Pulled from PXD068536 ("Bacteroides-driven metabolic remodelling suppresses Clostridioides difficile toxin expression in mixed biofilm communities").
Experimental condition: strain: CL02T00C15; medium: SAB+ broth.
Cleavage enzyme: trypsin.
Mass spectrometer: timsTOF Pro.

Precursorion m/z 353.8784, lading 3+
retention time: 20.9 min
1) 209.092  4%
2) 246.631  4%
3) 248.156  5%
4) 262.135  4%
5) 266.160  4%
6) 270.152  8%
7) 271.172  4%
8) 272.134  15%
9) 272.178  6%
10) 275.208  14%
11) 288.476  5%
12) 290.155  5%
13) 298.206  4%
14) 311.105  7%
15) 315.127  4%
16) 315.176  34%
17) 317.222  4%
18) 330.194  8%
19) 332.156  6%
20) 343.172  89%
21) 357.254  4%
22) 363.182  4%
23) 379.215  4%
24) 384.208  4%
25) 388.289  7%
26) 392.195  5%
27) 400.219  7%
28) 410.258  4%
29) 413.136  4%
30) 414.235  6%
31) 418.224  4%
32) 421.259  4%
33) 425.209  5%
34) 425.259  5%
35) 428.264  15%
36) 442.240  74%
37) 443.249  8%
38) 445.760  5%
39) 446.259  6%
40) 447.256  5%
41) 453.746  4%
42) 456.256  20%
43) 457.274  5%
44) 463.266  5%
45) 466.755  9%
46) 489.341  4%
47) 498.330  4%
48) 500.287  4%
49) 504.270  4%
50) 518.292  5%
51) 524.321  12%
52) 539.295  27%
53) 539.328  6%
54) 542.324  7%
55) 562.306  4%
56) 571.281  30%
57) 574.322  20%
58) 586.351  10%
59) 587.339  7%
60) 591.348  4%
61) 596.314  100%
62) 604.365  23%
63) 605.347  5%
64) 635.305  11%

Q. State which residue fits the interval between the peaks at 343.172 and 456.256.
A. A gap of 113.084 fits leucine or isoleucine (L/I), residue mass 113.084.

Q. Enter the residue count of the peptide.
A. 9 residues in total.

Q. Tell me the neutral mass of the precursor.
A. Mass (neutral) 1058.613 Da, computed as (m/z − 1.00728) × 3.

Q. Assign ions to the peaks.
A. 343.17 (b3) | 315.18 (a3) | 571.28 (b5) | 604.37 (y5) | 456.26 (b4) | 272.13 (b2) | 428.26 (a4) | 275.21 (y2) | 586.35 (y5-H2O) | 443.25 (y8-H2O^2+) | 388.29 (y3) | 587.34 (y5-NH3) | 489.34 (y4) | 384.21 (b7-H2O^2+)

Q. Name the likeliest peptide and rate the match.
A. RDAIDTLKK (confidence 0.99)

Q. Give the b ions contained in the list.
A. b2, b3, b4 and b5.

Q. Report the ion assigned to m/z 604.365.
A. Identity of m/z 604.365: y5 - the last 5 residues (DTLKK), charge 1+.

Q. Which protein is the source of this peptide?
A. Ribosome-recycling factor (frr, A0A076J0B7), residues 135 to 143.

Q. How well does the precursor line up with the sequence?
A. The calculated value is m/z 353.8767, and the resulting error is +4.7 ppm.